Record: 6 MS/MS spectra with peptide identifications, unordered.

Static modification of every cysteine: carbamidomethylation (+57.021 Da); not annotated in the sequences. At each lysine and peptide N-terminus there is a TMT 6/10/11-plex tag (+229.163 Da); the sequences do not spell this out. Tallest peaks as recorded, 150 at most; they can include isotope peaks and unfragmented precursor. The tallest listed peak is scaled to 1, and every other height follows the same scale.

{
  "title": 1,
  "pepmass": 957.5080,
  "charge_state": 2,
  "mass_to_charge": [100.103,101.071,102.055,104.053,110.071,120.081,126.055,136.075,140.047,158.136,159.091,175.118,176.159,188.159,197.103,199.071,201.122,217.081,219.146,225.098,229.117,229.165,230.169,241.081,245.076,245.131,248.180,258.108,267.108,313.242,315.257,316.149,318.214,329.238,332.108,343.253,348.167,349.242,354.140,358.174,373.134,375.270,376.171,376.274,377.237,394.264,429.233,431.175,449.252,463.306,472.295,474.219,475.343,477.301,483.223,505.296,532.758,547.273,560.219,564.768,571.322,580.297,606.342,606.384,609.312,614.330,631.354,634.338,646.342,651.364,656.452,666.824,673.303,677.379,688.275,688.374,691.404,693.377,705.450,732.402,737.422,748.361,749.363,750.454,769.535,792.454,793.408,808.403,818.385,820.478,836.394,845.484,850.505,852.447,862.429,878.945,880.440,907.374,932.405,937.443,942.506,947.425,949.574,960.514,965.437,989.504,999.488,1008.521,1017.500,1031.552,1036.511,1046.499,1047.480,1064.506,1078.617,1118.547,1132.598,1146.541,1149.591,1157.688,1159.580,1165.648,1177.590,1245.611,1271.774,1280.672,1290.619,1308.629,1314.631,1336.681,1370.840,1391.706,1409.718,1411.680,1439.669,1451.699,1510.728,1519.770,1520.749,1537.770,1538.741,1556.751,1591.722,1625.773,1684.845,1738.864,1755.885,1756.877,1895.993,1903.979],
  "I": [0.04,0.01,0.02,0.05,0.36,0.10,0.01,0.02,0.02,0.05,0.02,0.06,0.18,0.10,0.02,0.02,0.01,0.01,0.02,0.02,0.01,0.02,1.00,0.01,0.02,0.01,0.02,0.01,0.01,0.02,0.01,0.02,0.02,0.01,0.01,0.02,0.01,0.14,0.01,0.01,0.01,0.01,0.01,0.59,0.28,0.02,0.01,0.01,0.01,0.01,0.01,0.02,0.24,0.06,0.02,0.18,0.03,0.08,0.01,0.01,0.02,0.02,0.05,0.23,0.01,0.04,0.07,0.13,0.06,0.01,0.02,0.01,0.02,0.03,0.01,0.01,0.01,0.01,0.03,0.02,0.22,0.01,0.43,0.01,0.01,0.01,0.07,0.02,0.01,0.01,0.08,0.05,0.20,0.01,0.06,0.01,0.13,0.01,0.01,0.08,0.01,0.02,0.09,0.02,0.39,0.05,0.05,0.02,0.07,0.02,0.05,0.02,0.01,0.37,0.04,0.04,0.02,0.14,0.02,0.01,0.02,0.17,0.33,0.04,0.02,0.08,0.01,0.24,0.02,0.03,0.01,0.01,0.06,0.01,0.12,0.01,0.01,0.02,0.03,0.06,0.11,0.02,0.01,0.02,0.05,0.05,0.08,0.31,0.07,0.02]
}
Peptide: FQEDSEVLMMVK
Confidence: near certain
Organism: Nematostella vectensis
Observed mass: 1913.001 Da
Peaks accounted for:
101.071: Imm-Q
102.055: Imm-E
104.053: Imm-M
120.081: Imm-F
199.071: internal SE-H2O
201.122: internal EV-CO
217.081: internal SE
229.117: internal EV
230.169: tag ion
245.076: internal ED
245.131: internal LM
258.108: internal QE
316.149: internal SEV
332.108: internal EDS
349.242: a_1
373.134: internal QED
376.171: internal LMM
376.274: y_1
377.237: b_1
429.233: internal SEVL
431.175: internal DSEV
475.343: y_2
477.301: a_2
505.296: b_2
606.342: a_3
606.384: y_3
634.338: b_3
737.422: y_4
749.363: b_4
808.403: a_5
818.385: b_5-H2O
836.394: b_5
850.505: y_5
937.443: a_6
947.425: b_6-H2O
949.574: y_6
965.437: b_6
1036.511: a_7
1046.499: b_7-H2O
1047.480: b_7-NH3
1064.506: b_7
1078.617: y_7
1149.591: a_8
1159.580: b_8-H2O
1165.648: y_8
1177.590: b_8
1280.672: y_9
1290.619: b_9-H2O
1308.629: b_9
1391.706: y_10-H2O
1409.718: y_10
1411.680: a_10
1439.669: b_10
1519.770: y_11-H2O
1537.770: y_11
1538.741: b_11

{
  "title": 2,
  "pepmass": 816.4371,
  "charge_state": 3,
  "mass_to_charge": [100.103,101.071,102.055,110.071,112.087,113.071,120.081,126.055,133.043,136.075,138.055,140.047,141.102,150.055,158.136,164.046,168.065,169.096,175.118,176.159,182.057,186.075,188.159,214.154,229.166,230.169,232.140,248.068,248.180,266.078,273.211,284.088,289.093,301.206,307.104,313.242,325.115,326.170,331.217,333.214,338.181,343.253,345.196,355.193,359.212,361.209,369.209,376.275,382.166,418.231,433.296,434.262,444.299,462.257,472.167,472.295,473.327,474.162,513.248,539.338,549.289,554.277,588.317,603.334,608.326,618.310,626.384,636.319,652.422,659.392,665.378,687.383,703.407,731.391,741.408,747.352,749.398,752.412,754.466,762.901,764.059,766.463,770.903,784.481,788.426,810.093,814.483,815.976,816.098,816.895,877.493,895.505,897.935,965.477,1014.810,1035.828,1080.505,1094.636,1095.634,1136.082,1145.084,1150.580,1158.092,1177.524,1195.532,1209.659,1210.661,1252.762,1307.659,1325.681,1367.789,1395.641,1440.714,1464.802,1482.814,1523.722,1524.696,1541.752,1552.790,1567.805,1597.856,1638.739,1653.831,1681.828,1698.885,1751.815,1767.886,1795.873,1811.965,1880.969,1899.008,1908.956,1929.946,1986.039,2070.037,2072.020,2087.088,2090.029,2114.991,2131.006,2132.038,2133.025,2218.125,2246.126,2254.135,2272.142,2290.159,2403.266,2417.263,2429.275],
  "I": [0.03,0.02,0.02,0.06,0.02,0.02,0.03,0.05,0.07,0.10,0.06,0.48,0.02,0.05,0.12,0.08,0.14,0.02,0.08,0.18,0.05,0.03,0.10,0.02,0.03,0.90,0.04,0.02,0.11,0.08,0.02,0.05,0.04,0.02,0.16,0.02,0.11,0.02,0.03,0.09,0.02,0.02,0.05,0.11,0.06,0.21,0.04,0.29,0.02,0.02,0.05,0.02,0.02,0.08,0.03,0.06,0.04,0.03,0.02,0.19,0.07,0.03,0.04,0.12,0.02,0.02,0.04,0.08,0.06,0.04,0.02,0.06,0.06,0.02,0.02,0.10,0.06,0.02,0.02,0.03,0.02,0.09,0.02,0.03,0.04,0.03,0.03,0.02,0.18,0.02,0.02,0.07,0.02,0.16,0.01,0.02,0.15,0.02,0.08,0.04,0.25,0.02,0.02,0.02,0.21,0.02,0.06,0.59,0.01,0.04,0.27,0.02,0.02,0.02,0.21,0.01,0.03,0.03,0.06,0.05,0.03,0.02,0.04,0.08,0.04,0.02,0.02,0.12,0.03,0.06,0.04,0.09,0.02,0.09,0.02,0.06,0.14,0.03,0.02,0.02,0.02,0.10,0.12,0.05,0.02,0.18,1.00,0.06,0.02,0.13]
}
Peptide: MTSSLTDDDKENIYK
Confidence: near certain
Organism: Nematostella vectensis
Observed mass: 2446.289 Da
Peaks accounted for:
102.055: Imm-E
136.075: Imm-Y
230.169: tag ion
333.214: a_1
361.209: b_1
376.275: y_1
434.262: a_2
462.257: b_2
539.338: y_2
549.289: b_3
588.317: internal DDK
608.326: a_4
618.310: b_4-H2O
636.319: b_4
652.422: y_3
731.391: b_5-H2O
749.398: b_5
766.463: y_4
877.493: y_5-H2O
895.505: y_5
965.477: b_7
1080.505: b_8
1177.524: b_9-H2O
1195.532: b_9
1252.762: y_6
1367.789: y_7
1464.802: y_8-H2O
1482.814: y_8
1552.790: b_10
1597.856: y_9
1653.831: a_11
1681.828: b_11
1698.885: y_10
1767.886: a_12
1795.873: b_12
1811.965: y_11
1880.969: a_13
1899.008: y_12
1908.956: b_13
1986.039: y_13
2072.020: b_14
2087.088: y_14

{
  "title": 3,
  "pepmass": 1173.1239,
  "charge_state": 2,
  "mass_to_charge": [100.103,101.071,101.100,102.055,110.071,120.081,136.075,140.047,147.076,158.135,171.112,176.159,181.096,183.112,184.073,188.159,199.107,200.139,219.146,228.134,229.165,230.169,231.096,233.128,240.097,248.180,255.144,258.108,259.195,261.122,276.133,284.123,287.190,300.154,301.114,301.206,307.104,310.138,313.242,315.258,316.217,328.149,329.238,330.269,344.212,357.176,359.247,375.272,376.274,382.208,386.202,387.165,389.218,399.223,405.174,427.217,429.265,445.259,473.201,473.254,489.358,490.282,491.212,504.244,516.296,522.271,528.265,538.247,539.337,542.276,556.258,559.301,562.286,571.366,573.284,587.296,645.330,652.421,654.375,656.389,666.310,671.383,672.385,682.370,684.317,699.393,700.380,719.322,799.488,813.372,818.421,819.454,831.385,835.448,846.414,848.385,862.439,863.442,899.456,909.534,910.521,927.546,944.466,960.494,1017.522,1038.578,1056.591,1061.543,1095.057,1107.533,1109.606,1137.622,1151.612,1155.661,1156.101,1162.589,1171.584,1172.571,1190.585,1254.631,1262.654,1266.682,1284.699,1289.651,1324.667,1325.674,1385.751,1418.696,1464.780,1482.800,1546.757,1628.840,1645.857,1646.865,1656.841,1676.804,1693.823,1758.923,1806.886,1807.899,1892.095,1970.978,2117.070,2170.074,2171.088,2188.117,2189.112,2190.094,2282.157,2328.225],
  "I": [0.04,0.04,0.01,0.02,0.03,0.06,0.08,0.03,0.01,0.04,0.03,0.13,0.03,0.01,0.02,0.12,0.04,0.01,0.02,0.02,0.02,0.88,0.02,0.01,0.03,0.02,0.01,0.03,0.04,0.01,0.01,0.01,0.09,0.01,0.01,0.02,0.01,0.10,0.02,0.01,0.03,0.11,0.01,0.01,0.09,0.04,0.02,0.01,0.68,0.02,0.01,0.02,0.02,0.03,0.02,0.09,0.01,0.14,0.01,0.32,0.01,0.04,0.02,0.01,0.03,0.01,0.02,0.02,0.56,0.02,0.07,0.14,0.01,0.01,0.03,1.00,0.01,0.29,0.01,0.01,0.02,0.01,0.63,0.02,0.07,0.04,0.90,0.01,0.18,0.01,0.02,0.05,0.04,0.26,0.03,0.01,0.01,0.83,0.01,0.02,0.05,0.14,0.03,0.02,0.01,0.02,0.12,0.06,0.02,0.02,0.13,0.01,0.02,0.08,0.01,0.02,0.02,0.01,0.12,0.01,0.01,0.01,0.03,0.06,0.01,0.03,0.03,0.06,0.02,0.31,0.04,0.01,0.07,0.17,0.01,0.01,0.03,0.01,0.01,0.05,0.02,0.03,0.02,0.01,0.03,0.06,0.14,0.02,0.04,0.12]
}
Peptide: GGENIYPTEVEQFLYK
Confidence: near certain
Organism: Nematostella vectensis
Observed mass: 2344.233 Da
Peaks accounted for:
101.071: Imm-Q
102.055: Imm-E
120.081: Imm-F
136.075: Imm-Y
171.112: internal PT-CO
181.096: internal PT-H2O
199.107: internal PT
200.139: internal NI-CO
228.134: internal NI
230.169: tag ion
231.096: internal TE
233.128: internal YP-CO
240.097: internal EQ-H2O
258.108: internal EQ
259.195: a_1
261.122: internal YP
276.133: internal QF
287.190: b_1
301.114: internal GEN
310.138: internal PTE-H2O
316.217: a_2
328.149: internal PTE
344.212: b_2
357.176: internal ENI
359.247: y_1-NH3
376.274: y_1
387.165: internal EQF-H2O
389.218: internal QFL
405.174: internal EQF
427.217: internal PTEV
445.259: a_3
473.254: b_3
491.212: internal YPTE
504.244: internal VEQF
539.337: y_2
556.258: internal PTEVE
559.301: a_4
587.296: b_4
652.421: y_3
672.385: a_5
682.370: b_5-H2O
684.317: internal PTEVEQ
700.380: b_5
799.488: y_4
835.448: a_6
846.414: b_6-NH3
863.442: b_6
910.521: y_5-NH3
927.546: y_5
960.494: b_7
1038.578: y_6-H2O
1056.591: y_6
1061.543: b_8
1155.661: y_7
1162.589: a_9
1190.585: b_9
1266.682: y_8-H2O
1284.699: y_8
1289.651: b_10
1385.751: y_9
1418.696: b_11
1464.780: y_10-H2O
1482.800: y_10
1546.757: b_12
1628.840: y_11-NH3
1645.857: y_11
1676.804: b_13-NH3
1693.823: b_13

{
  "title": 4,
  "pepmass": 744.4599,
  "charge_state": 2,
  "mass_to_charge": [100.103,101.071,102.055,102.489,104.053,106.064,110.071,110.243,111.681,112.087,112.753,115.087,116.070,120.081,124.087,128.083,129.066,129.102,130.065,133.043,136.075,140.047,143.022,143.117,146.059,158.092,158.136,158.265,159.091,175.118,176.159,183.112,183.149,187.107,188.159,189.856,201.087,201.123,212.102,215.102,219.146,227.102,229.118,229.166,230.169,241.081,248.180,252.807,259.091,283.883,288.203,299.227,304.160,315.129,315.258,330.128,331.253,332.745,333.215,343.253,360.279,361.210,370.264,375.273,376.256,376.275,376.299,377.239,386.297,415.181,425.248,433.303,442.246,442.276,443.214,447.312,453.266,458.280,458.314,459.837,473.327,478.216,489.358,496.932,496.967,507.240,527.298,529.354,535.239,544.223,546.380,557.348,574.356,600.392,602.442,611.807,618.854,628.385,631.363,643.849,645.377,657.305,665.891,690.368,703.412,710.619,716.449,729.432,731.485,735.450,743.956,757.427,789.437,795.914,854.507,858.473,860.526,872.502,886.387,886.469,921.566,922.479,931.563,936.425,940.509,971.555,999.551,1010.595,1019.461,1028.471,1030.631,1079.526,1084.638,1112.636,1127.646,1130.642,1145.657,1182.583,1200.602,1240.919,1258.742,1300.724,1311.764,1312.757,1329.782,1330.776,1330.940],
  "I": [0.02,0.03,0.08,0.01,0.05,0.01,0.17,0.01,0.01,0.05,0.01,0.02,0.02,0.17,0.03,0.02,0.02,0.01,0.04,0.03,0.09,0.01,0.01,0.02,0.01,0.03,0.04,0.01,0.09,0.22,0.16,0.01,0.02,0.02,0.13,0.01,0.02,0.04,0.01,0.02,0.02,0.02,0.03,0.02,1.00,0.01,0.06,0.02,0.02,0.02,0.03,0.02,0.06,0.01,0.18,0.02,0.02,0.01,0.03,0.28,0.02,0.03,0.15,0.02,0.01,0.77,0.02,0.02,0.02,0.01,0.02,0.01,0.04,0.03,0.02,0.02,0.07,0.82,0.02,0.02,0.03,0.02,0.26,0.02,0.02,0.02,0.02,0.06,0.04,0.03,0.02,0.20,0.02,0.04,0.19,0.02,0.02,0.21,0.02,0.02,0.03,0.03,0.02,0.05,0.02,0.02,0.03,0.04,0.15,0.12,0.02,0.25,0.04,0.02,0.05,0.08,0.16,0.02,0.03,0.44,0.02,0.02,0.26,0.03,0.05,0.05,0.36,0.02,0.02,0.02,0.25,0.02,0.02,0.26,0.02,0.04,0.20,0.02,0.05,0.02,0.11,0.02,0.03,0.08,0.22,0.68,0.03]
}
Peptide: LDVAEELIK
Confidence: near certain
Organism: Nematostella vectensis
Observed mass: 1486.905 Da
Peaks accounted for:
102.055: Imm-E
187.107: internal DV-CO
201.087: internal AE
215.102: internal DV
230.169: tag ion
241.081: internal EE-H2O
259.091: internal EE
315.258: a_1
330.128: internal AEE
343.253: b_1
376.275: y_1
415.181: internal DVAE
443.214: internal AEEL
458.280: b_2
489.358: y_2
529.354: a_3
557.348: b_3
600.392: a_4
602.442: y_3
628.385: b_4
729.432: a_5
731.485: y_4
735.450: p-H2O 2+
757.427: b_5
858.473: a_6
860.526: y_5
886.469: b_6
931.563: y_6
971.555: a_7
999.551: b_7
1030.631: y_7
1084.638: a_8
1112.636: b_8
1127.646: y_8-H2O
1145.657: y_8

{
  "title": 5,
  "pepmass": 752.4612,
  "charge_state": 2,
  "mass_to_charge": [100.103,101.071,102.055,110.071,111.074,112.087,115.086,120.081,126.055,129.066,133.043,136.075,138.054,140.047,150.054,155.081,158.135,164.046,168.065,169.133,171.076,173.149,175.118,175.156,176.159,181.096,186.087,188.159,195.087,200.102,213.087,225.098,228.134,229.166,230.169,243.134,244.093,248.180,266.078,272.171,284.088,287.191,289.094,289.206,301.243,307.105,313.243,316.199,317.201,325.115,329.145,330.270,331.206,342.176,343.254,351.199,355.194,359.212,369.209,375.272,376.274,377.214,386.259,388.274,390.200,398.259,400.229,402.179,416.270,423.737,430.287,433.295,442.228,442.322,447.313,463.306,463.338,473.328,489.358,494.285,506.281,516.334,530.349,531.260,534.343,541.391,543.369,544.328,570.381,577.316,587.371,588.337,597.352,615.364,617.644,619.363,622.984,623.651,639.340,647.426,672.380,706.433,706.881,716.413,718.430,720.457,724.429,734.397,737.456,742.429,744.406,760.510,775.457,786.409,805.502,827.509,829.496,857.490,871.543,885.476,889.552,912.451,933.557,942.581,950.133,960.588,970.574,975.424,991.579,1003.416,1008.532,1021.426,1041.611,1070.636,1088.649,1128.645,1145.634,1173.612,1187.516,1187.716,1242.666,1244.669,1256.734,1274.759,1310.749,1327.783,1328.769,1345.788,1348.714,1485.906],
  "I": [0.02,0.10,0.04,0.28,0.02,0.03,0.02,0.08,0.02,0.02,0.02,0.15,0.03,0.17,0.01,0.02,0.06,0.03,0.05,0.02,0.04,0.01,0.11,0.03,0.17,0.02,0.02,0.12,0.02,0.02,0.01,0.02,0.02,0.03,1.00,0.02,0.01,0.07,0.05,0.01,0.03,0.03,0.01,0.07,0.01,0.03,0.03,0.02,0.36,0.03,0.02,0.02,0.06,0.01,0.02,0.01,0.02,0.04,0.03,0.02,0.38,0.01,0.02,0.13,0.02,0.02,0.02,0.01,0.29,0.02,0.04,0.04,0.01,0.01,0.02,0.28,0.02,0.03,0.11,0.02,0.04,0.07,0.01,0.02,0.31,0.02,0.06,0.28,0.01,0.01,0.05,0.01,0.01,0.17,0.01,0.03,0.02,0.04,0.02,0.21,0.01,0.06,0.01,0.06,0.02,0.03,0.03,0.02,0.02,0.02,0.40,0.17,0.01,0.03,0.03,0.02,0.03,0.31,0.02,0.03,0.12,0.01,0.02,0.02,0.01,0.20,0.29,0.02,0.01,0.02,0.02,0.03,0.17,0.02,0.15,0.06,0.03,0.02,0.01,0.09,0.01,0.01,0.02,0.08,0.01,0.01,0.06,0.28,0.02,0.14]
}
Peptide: SVQAELLASK
Confidence: near certain
Organism: Nematostella vectensis
Observed mass: 1502.908 Da
Peaks accounted for:
101.071: Imm-Q
102.055: Imm-E
200.102: internal QA
228.134: internal VQ
230.169: tag ion
243.134: internal EL
289.206: a_1
317.201: b_1
329.145: internal QAE
376.274: y_1
388.274: a_2
398.259: b_2-H2O
416.270: b_2
442.228: internal QAEL
463.306: y_2
516.334: a_3
534.343: y_3
544.328: b_3
587.371: a_4
597.352: b_4-H2O
615.364: b_4
647.426: y_4
716.413: a_5
744.406: b_5
760.510: y_5
829.496: a_6
857.490: b_6
871.543: y_6-H2O
889.552: y_6
942.581: y_7-H2O
960.588: y_7
970.574: b_7
1041.611: b_8
1070.636: y_8-H2O
1088.649: y_8
1128.645: b_9
1187.716: y_9

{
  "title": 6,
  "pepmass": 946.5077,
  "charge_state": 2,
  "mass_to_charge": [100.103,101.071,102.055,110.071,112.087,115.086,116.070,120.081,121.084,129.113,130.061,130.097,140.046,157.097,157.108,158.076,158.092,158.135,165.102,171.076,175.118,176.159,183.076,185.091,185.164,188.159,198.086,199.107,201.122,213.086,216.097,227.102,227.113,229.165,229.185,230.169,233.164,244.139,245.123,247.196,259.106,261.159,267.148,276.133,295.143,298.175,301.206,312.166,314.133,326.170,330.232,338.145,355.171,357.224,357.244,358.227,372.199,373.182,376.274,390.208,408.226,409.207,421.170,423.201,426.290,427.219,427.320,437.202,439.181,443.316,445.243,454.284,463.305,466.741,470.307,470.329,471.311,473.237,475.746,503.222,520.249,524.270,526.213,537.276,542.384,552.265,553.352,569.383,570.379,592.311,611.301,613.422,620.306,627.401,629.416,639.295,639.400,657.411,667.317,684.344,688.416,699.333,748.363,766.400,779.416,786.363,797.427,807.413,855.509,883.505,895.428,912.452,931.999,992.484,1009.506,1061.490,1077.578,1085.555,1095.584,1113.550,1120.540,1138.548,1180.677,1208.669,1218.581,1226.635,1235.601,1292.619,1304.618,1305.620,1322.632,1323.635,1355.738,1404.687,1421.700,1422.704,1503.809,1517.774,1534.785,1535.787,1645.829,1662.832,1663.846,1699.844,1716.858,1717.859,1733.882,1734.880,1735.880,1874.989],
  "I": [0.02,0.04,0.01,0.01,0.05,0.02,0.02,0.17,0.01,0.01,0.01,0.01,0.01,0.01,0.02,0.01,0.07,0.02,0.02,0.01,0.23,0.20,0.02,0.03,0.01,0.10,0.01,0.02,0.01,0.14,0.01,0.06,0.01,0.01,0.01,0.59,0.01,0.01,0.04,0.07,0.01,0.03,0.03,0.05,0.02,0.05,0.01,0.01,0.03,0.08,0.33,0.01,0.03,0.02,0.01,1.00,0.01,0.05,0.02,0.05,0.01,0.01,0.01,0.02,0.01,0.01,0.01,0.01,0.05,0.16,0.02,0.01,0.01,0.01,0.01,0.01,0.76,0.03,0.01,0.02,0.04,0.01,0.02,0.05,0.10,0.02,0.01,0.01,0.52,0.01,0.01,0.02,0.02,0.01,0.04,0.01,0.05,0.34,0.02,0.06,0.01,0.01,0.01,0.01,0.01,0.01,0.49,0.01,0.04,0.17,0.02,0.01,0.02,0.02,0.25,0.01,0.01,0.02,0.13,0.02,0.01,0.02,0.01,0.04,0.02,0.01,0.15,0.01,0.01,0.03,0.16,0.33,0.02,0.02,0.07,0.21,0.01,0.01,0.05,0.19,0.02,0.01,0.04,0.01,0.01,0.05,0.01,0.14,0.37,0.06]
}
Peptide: QLVSPEPDIFFQSR
Confidence: near certain
Organism: Nematostella vectensis
Observed mass: 1891.001 Da
Peaks accounted for:
101.071: Imm-Q
102.055: Imm-E
112.087: Imm-R-NH3
120.081: Imm-F
121.084: Imm-F 13C
129.113: Imm-R
157.097: internal SP-CO
157.108: y_1-H2O
158.092: y_1-NH3
175.118: y_1
185.091: internal SP
198.086: internal QS-H2O
199.107: internal PE-CO
213.086: internal PD
216.097: internal QS
227.102: internal PE
230.169: tag ion
233.164: internal IF-CO
244.139: y_2-H2O
245.123: y_2-NH3
261.159: internal IF
267.148: internal FF-CO
276.133: internal FQ
295.143: internal FF
314.133: internal SPE
326.170: internal PDI
330.232: a_1
358.227: b_1
372.199: y_3-H2O
373.182: y_3-NH3
390.208: y_3
408.226: internal IFF
423.201: internal FFQ
439.181: internal PEPD
443.316: a_2
454.284: b_2-NH3
471.311: b_2
473.237: internal PDIF
520.249: y_4-NH3
537.276: y_4
542.384: a_3
552.265: internal PEPDI
553.352: b_3-NH3
570.379: b_3
620.306: internal PDIFF
629.416: a_4
639.400: b_4-H2O
657.411: b_4
667.317: y_5-NH3
684.344: y_5
699.333: internal PEPDIF
748.363: internal PDIFFQ
779.416: y_6-H2O
797.427: y_6
855.509: a_6
883.505: b_6
895.428: y_7-NH3
912.452: y_7
992.484: y_8-NH3
1009.506: y_8
1077.578: b_8-H2O
1095.584: b_8
1120.540: y_9-H2O
1138.548: y_9
1180.677: a_9
1208.669: b_9
1218.581: y_10-NH3
1235.601: y_10
1304.618: y_11-H2O
1322.632: y_11
1355.738: b_10
1421.700: y_12
1534.785: y_13

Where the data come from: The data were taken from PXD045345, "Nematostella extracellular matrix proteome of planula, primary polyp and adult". In terms of species, the sample is from Nematostella vectensis. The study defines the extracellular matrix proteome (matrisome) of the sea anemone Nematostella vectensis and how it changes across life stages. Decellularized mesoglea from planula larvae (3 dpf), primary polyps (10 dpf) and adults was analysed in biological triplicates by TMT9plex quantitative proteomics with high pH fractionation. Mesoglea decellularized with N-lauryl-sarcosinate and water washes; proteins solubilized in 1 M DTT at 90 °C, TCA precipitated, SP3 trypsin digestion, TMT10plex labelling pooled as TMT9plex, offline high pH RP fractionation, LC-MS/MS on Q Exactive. The sample was digested using trypsin. Instrument: Q Exactive.